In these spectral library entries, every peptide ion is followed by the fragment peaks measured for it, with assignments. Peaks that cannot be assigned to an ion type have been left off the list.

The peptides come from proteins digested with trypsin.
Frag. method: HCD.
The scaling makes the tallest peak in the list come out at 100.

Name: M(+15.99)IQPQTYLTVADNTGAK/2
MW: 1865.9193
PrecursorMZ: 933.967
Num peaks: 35
129.102 10 y_1-H2O
136.076 8 Imm-Y
147.113 5 y_1
197.130 5 b_2-CH4SO
198.123 3 int(QP-CO)
226.119 14 int(QP)
233.132 53 a_2
261.127 39 b_2
275.173 5 y_3
309.154 4 int(PQT-H2O)
325.187 29 b_3-CH4SO
327.167 10 int(PQT)
371.176 4 b_3-H2O
372.158 3 b_3-NH3
376.220 5 y_4
389.186 62 b_3
490.263 15 y_5
603.317 4 int(PQTYL)
605.289 13 y_6
676.327 30 y_7
730.869 4 y_14-H2O^2+
731.374 6 y_14-H2O^2+ isotope
739.876 7 y_14^2+
775.398 17 y_8
794.904 19 y_15-H2O^2+
876.443 33 y_9
989.524 29 y_10
1152.592 22 y_11
1253.638 24 y_12
1364.673 4 y_13-NH3
1381.691 6 y_13
1460.735 9 y_14-H2O
1461.735 10 y_14-NH3
1478.752 100 y_14
1589.785 8 y_15-NH3
Confidence: high, 99%

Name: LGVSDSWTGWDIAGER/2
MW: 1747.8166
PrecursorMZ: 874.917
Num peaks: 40
129.102 16 int(GV-CO)
157.097 7 int(GV)
159.076 3 int(TG)
159.092 14 Imm-W
171.113 21 b_2
175.119 23 y_1
187.071 6 int(GE)
187.108 7 int(VS)
203.066 5 int(SD)
226.119 5 int(GVS-H2O)
244.130 9 int(GVS)
270.181 10 b_3
272.087 3 int(SDS-H2O)
274.119 4 int(SW)
290.099 7 int(SDS)
304.160 3 y_2
339.203 6 b_4-H2O
357.218 6 b_4
359.156 5 int(GVSD)
361.184 17 y_3
415.197 6 y_4-NH3
432.221 24 y_4
454.232 5 b_5-H2O
472.243 5 b_5
541.268 3 b_6-H2O
545.305 37 y_5
660.334 25 y_6
727.344 4 b_7-H2O
828.390 5 b_8-H2O
846.410 19 b_8
903.432 81 b_9
986.465 4 y_9-H2O
1004.480 100 y_9
1190.560 44 y_10
1259.581 4 y_11-H2O
1277.592 41 y_11
1392.622 26 y_12
1461.639 6 y_13-H2O
1479.653 39 y_13
1635.756 4 y_15
Confidence: high, 99%